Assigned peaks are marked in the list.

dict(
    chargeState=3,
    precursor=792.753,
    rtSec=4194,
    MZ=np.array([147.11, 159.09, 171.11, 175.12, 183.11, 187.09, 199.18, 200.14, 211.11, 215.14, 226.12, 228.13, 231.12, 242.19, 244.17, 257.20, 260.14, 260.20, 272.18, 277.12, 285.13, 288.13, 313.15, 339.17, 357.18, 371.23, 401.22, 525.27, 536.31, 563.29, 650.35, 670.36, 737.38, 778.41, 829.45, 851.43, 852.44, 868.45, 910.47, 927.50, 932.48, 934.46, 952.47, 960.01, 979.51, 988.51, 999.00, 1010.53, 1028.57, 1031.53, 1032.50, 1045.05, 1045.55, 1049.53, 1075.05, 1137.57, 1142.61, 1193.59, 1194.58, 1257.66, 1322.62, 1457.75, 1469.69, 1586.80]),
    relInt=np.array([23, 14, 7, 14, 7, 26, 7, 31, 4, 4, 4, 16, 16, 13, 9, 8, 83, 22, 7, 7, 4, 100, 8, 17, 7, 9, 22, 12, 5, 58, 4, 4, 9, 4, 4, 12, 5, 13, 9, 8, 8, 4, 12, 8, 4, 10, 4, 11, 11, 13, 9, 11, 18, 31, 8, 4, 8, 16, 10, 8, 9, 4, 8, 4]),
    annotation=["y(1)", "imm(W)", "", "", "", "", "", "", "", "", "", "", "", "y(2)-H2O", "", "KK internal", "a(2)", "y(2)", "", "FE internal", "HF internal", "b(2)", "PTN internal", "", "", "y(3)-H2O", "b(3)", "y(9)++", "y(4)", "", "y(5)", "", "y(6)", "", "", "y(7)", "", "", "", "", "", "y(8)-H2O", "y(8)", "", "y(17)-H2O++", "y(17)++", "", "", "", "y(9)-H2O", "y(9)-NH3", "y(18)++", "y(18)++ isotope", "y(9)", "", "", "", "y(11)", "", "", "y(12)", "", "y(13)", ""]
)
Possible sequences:
1. TWILKKHFEGSPTNSNFELK: 0.99
PTMs: none | Theoretical neutral mass: 2375.2274 Da | Protein match: Prostaglandin reductase 1 (PTGR1, A0A9L0S2F1) | Taxon: Equus caballus | Residues the ladder does not order: T1-W2, L4-H7, G10-S11, F17-E18

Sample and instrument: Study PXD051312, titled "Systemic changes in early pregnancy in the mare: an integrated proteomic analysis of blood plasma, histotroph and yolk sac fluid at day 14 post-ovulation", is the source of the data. Organism(s): Equus caballus. Enzyme used for proteolysis: trypsin. The data were collected using HCD fragmentation.